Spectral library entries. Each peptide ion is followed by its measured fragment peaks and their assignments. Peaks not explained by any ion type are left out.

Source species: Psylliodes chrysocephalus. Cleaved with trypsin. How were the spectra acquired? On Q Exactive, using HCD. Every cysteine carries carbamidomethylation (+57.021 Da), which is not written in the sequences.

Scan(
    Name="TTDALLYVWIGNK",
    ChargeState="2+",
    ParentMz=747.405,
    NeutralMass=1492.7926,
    peak_list={129.102: (44, "y1-H2O"), 130.086: (21, "y1-NH3"), 136.076: (100, "Y immonium"), 147.113: (31, "y1"), 159.091: (44, "W immonium"), 185.093: (12, "b2-H2O"), 203.104: (16, "b2"), 261.159: (14, "y2"), 300.118: (13, "b3-H2O"), 318.130: (25, "b3"), 318.171: (25, "y3"), 389.166: (22, "b4"), 431.267: (19, "y4"), 484.241: (14, "b5-H2O"), 617.342: (24, "y5"), 716.417: (15, "y6"), 879.472: (31, "y7"), 992.555: (24, "y8")}
)
Probability: 0.99